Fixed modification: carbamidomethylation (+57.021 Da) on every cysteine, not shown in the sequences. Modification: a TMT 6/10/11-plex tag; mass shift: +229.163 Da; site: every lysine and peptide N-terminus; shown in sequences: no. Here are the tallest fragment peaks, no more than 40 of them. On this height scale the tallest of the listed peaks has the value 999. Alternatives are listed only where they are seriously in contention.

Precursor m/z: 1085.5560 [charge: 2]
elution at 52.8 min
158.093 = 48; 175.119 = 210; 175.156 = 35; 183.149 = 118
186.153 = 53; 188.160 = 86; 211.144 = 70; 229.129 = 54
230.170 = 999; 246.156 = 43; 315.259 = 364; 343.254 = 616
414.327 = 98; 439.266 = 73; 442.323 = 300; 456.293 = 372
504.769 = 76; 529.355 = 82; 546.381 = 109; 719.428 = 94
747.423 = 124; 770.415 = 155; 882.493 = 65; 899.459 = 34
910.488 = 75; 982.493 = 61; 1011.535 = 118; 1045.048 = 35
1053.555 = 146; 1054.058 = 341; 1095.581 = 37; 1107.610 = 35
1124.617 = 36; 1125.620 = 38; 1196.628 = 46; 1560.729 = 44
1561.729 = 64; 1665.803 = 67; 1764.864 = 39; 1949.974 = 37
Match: LVSW[Dioxidation]YTLM[Oxidation]EGQEPIAR 0.90
Monoisotopic mass: 2169.0979 Da
Backbone bonds with an ion: 12 of 15
Species: Mus musculus
Peak labels:
158.09  y1-NH3+
175.12  y1+
183.15  int(PI-CO)
211.14  int(PI)
229.13  y2-NH3+
230.17  cleaved tag
246.16  y2+
315.26  a1+
343.25  b1+
414.33  a2+
439.27  y4-NH3+
442.32  b2+
456.29  y4+
529.36  b3+
719.43  a4+
747.42  b4+
770.42  y7+
882.49  a5+
899.46  y8+
910.49  b5+
982.49  y9-CH4SO+
1011.54  b6+
1053.56  prec-CH4SO++
1054.06  prec-CH4SO++ isotope
1095.58  y10-CH4SO+
1124.62  b7+
1125.62  b7+ isotope
1196.63  y11-CH4SO+

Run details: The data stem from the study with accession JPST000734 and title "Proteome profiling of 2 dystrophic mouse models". The sample was taken from Mus musculus. Sample details: strain: C57BL/6 background; material: tibialis anterior muscle; health: mixed: healthy and Duchenne muscular dystrophy models; multiplexed genotypes: wild type, mdx, mdx52 (3 mice each); fraction: IEF fraction 55. Protein digestion was performed with trypsin. Fragmentation: HCD; instrument: Q Exactive.